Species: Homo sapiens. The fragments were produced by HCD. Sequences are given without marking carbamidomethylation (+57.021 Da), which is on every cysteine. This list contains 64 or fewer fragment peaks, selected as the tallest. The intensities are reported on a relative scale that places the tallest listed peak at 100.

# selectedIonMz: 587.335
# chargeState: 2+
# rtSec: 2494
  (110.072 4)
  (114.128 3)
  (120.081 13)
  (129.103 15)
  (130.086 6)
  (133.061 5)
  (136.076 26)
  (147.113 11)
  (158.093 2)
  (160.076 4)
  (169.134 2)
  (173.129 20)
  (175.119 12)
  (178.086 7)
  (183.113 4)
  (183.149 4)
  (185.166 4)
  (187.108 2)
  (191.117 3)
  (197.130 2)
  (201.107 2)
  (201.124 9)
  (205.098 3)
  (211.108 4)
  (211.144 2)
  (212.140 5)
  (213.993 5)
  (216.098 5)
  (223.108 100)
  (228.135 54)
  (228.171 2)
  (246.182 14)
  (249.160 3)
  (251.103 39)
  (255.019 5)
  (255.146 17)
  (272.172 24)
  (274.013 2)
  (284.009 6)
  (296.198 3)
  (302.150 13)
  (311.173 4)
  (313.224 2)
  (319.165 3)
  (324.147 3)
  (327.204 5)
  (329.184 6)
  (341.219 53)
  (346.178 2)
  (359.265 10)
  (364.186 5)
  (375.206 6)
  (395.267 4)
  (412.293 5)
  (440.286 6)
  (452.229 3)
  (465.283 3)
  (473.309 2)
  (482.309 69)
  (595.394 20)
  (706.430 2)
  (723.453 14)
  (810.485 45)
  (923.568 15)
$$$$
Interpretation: SYISQLPLPR (near certain)
Modifications: none
Formula: C54H88N14O15
Monoisotopic mass: 1172.6554 Da
Matched intensity: 60%
Bond coverage: 7 of 9
Species: Homo sapiens
Precursor neutral mass: 1172.655 Da
Residues the ladder does not order: S1-Y2, P7-L8
Matched peaks:
| m/z | ion |
|---|---|
| 175.119 | y1+ |
| 272.172 | y2+ |
| 482.309 | y4+ |
| 595.394 | y5+ |
| 723.453 | y6+ |
| 810.485 | y7+ |
| 923.568 | y8+ |
| 251.103 | b2+ |
| 364.186 | b3+ |
| 158.093 | y1-NH3+ |
| 255.146 | y2-NH3+ |
| 465.283 | y4-NH3+ |
| 706.430 | y6-NH3+ |
| 346.178 | b3-H2O+ |
| 223.108 | a2+ |
| 173.129 | IS-CO internal |
| 183.113 | IS-H2O internal |
| 183.149 | LP-CO internal |
| 201.124 | IS internal |
| 211.144 | LP internal |
| 216.098 | SQ internal |
| 311.173 | ISQ-H2O internal |
| 329.184 | ISQ internal |
| 136.076 | immonium Y |